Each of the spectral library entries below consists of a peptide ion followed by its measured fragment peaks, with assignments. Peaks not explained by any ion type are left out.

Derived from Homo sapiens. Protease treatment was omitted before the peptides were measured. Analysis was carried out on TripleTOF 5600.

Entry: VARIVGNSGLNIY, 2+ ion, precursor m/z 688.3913
(1194.741, 23) = b12
(1166.714, 26) = a12
(1081.603, 76) = b11
(1064.578, 14) = b11-NH3
(1063.632, 21) = b11-H2O
(1053.625, 38) = a11
(967.561, 90) = b10
(939.573, 24) = a10
(854.488, 100) = b9
(837.421, 17) = y8
(826.489, 17) = a9
(797.465, 25) = b8
(769.468, 20) = a8
(710.424, 31) = b7
(597.856, 67) = b12^2
(596.389, 14) = b6
(589.342, 13) = b12-NH3^2
(541.323, 19) = b11^2
(539.369, 18) = b5
(532.797, 13) = b11-NH3^2
(511.378, 13) = a5
(327.205, 19) = b3
(295.163, 19) = y2
Confidence in the match: near certain, 99%

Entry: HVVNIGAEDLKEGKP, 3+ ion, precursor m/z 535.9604
(1605.855, 100) = prec
(1490.802, 17) = b14
(1369.754, 8) = y13
(1362.657, 6) = b13
(1048.512, 7) = b10
(1043.547, 6) = y10
(935.454, 6) = b9
(691.400, 9) = b7
(685.365, 8) = y13^2
(671.383, 7) = y6
(620.346, 17) = b6
(563.327, 9) = b5
(450.253, 22) = b4
(422.253, 6) = a4
(318.190, 13) = b3-H2O
(316.111, 7) = internal-AED
(237.133, 30) = b2
(209.136, 18) = a2
(116.071, 32) = y1
(110.072, 35) = imm. H
Confidence in the match: near certain, 99%

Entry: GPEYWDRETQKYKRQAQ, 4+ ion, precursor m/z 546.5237
(2028.989, 100) = y15
(1881.937, 15) = y14-H2O
(1736.891, 13) = y13
(921.525, 9) = y7
(860.421, 6) = y13-NH3^2
(793.430, 27) = y6
(677.002, 15) = y15^3
(630.368, 19) = y5
(579.636, 19) = y13^3
(542.271, 11) = prec-NH3^4
(532.517, 11) = y16^4 M+1
(532.265, 25) = y16^4
(502.278, 10) = y4
(284.121, 13) = b3
(159.091, 16) = imm. W
(155.083, 25) = b2
(147.077, 6) = y1
(136.075, 20) = imm. Y
(127.088, 39) = a2
Confidence in the match: near certain, 99%

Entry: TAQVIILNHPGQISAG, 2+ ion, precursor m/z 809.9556
(1385.798, 34) = b13
(1318.757, 34) = y13
(1219.683, 32) = y12
(1106.596, 64) = y11
(993.519, 71) = y10
(880.430, 100) = y9
(766.391, 38) = y8
(629.330, 36) = y7
(513.310, 35) = b5
(400.219, 52) = b4
(301.148, 66) = b3
(283.136, 37) = b3-H2O
Confidence in the match: near certain, 99%